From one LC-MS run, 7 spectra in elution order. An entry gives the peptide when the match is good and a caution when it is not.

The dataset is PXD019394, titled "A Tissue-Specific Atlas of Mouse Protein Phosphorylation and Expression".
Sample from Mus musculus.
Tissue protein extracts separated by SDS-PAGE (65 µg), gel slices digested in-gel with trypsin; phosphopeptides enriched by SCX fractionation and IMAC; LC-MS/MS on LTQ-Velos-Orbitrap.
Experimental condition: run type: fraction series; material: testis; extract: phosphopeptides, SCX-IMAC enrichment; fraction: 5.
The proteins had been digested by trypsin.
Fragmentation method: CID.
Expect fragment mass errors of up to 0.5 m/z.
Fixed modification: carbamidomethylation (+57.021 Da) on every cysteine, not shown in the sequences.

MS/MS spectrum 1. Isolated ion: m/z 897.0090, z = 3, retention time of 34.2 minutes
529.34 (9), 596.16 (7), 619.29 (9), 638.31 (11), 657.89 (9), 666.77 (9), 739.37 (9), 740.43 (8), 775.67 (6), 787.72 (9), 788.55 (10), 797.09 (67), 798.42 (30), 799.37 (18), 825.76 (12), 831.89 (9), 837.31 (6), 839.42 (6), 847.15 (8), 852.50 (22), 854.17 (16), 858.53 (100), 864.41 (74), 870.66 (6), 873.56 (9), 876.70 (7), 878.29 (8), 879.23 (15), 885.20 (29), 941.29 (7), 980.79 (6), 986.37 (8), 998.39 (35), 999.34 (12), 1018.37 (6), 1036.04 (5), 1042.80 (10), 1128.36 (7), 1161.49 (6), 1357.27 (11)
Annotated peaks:
y6 596.16
y10 854.17
y11 +S 941.29
y13 +YG 1161.49
y15++ +GG 638.31
y16++ +G 666.77
b13 1357.27
y17-H2O++ 739.37
y18-H2O++ 787.72
b18-H3PO4++ 825.76
y9 or y18++ 797.09
y12 or b23-H3PO4++ 998.39
prec-H3PO4+++ 864.41
Ranking:
  GGS[Phospho]FGGRSSGS[Phospho]PYGGGYGSGGGSGGYGSR	25%
  GGSFGGRSS[Phospho]GS[Phospho]PYGGGYGSGGGSGGYGSR	25%
  GGSFGGRS[Phospho]SGS[Phospho]PYGGGYGSGGGSGGYGSR	25%
  GGSFGGRS[Phospho]S[Phospho]GSPYGGGYGSGGGSGGYGSR	5%
The fragments leave the site open.

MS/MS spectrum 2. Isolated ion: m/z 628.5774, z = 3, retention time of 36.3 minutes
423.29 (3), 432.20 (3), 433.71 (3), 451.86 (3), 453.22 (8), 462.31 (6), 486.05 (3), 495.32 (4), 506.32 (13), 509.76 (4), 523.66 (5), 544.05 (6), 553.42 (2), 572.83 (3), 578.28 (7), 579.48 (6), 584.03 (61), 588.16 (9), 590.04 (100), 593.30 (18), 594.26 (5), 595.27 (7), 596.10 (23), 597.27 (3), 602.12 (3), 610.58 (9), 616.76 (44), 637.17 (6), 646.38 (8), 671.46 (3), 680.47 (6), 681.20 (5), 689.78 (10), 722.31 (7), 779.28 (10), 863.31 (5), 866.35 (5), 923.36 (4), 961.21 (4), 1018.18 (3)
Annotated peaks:
y4 506.32
y5 +S 593.30
y6 +E 722.31
y7 +G 779.28
y8 +S 866.35
y8++ 433.71
y9 +G 923.36
y9++ 462.31
b6 681.20
b8 +S[Phospho]I 961.21
b12++ 646.38
y9-H2O++ 453.22
b8-H3PO4 863.31
b8-H3PO4++ 432.20
prec-H3PO4+++ 596.10
y5 iso1 594.26
Ranking:
  THSTSS[Phospho]S[Phospho]IGSGESPFSR	25%
  T[Phospho]HS[Phospho]TSSSIGSGESPFSR	10%
  THSTS[Phospho]SS[Phospho]IGSGESPFSR	10%
  THSTS[Phospho]S[Phospho]SIGSGESPFSR	5%
The fragments leave the site open.

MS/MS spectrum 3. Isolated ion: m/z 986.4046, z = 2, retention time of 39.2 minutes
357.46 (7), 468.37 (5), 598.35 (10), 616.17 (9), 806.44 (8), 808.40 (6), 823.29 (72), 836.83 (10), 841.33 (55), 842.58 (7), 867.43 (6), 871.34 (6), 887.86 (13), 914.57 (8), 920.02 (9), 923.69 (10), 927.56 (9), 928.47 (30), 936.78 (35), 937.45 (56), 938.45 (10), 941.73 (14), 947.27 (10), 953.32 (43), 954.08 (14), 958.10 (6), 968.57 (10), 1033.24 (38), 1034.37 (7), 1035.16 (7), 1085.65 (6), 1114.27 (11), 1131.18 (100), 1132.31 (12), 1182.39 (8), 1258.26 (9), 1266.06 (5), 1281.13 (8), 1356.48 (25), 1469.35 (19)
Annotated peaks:
y6 808.40
y9 +PPE 1131.18
y11 +PQ 1356.48
y12 +L 1469.35
b5 616.17
b7 +PQ 841.33
b14++ 836.83
y9-H3PO4 1033.24
y9-NH3 1114.27
y11-H3PO4 1258.26
b5-H2O 598.35
b7-H2O 823.29
b15-H3PO4++ 871.34
prec-H3PO4++ 937.45
y9 iso1 1132.31
Ranking:
  ENMKLPQPPEGQCYS[Phospho]N	98%
PTMs: phosphorylation on S15
Bonds covered: 5 of 15

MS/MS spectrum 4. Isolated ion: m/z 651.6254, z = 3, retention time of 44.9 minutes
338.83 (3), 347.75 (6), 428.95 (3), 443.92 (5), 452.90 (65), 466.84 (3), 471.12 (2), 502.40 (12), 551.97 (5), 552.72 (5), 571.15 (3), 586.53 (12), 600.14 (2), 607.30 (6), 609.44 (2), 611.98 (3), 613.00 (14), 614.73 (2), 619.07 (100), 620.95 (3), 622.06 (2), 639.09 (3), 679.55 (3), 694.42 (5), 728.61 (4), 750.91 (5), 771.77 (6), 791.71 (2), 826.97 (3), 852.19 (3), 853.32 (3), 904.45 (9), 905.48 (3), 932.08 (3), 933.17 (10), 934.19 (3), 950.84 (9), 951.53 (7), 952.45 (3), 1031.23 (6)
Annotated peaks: none made
Ranking: no peptide assigned

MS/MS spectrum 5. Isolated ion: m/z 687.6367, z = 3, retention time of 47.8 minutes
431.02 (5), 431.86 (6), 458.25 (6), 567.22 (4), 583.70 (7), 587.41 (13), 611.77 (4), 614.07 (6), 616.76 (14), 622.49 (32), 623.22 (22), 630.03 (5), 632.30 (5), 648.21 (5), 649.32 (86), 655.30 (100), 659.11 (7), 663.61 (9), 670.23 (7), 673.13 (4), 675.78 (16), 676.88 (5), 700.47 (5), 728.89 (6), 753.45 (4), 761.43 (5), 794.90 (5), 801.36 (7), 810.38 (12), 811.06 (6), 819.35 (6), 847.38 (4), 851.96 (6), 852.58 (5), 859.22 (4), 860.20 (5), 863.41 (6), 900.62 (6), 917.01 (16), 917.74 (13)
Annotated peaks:
y4 458.25
y5 +E 587.41
y6 +I 700.47
y7 +Y 863.41
y13++ 810.38
y15++ +NV 917.01
b7 847.38
y13-H3PO4++ 761.43
b11-H3PO4++ 632.30
b13-H3PO4++ 753.45
y11-H3PO4++ or b6-NH3 649.32
prec-H3PO4+++ 655.30
Ranking:
  LDNVSHT[Phospho]PSS[Phospho]YIETLPK	30%
  LDNVSHT[Phospho]PS[Phospho]SYIETLPK	30%
  LDNVS[Phospho]HTPSS[Phospho]YIETLPK	10%
  LDNVS[Phospho]HTPS[Phospho]SYIETLPK	10%
The fragments leave the site open.
Organism: Mus musculus

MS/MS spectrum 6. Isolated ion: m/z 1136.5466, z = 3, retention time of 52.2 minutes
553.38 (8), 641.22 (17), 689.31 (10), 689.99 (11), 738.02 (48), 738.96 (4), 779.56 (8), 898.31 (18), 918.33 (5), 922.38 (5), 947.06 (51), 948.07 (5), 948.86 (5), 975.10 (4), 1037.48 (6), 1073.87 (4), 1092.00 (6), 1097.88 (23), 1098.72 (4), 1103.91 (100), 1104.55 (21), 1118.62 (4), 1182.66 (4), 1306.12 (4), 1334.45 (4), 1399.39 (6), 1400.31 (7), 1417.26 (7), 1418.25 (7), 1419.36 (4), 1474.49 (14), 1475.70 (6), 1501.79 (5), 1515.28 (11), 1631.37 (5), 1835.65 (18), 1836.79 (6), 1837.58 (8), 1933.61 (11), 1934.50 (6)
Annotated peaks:
y5 553.38
y7 +PE 779.56
y12++ 641.22
y13++ +P 689.31
y14 +P 1474.49
y14++ 738.02
y17++ +PGS[Phospho] 898.31
y18++ +P 947.06
y19++ +T[Phospho] 1037.48
b13 1334.45
b14 +T[Phospho] 1515.28
b18 1933.61
b31++ 1631.37
b18-H3PO4 1835.65
b18-H3PO4++ 918.33
b25-H2O++ 1306.12
prec-H3PO4+++ 1103.91
b18-H3PO4 iso1 1836.79
b18 iso1 1934.50
Ranking:
  YSVHSIDTAATSTT[Phospho]PPGS[Phospho]PPPPPPLPEPPVLK	25%
  YS[Phospho]VHSIDTAATSTTPPGS[Phospho]PPPPPPLPEPPVLK	20%
  YSVHS[Phospho]IDTAATSTTPPGS[Phospho]PPPPPPLPEPPVLK	15%
  YSVHSIDTAATS[Phospho]TTPPGS[Phospho]PPPPPPLPEPPVLK	10%
The fragments leave the site open.

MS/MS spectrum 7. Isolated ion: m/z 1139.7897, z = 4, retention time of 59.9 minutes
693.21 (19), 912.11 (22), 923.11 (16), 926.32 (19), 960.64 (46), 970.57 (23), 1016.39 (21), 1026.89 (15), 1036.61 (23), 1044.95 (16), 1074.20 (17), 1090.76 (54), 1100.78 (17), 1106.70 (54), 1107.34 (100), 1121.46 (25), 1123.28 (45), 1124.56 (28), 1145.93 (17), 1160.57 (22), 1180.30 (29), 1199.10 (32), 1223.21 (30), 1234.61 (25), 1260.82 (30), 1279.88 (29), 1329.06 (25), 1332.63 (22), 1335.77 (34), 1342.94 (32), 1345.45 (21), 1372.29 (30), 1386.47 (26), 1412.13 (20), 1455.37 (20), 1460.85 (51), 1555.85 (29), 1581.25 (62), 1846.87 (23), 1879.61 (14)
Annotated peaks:
y11 1332.63
y12 +Q 1460.85
b12++ 693.21
b20++ 1106.70
b36+++ 1342.94
y11-H3PO4 1234.61
y20-H3PO4++ 1124.56
y33-H3PO4+++ 1223.21
y34-H3PO4+++ 1260.82
y24+++ or b25+++ 912.11
Ranking:
  SVYTMPLANHRDDEHGVASMVSVHVEHPQEAS[Phospho]VVVHQVER	15%
  S[Phospho]VYTMPLANHRDDEHGVASMVSVHVEHPQEASVVVHQVER	10%
  SVYTMPLANHRDDEHGVASMVS[Phospho]VHVEHPQEASVVVHQVER	10%
  SVYTMPLANHRDDEHGVAS[Phospho]MVSVHVEHPQEASVVVHQVER	5%
The fragments leave the site open.